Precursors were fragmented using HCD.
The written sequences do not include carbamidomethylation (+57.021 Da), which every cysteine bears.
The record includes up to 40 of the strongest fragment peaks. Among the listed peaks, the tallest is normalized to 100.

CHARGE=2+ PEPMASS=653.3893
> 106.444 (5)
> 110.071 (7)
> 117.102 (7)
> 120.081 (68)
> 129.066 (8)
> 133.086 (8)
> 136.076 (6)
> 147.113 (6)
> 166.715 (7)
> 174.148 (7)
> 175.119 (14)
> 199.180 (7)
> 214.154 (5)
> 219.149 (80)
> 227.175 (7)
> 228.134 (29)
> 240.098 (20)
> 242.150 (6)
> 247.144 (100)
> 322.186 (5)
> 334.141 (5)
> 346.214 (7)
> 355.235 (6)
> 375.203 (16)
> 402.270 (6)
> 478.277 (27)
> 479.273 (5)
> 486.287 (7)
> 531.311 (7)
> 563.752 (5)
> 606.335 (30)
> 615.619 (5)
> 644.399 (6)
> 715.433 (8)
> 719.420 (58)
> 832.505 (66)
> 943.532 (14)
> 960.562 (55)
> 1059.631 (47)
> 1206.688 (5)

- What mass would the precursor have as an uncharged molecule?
  From (m/z − 1.00728) × 2 we get 1304.764 Da.

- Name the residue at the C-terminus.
  R, arginine.

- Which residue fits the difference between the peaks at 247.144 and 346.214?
  Spacing 99.070 -> valine (V), residue mass 99.068.

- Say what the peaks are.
  120.081 (F immonium) | 175.119 (y1) | 199.180 (int(LL-CO)) | 214.154 (int(QL-CO)) | 219.149 (a2) | 227.175 (int(LL)) | 228.134 (int(VQ)) | 242.150 (int(QL)) | 247.144 (b2) | 322.186 (y2) | 346.214 (b3) | 355.235 (int(QLL)) | 375.203 (int(FVQ)) | 478.277 (y4) | 606.335 (y5) | 719.420 (y6) | 832.505 (y7) | 943.532 (y8-NH3) | 960.562 (y8) | 1059.631 (y9)

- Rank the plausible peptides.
  VFVQLLQGVFR
Reliability: near certain, 99%

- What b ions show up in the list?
  b2 and b3.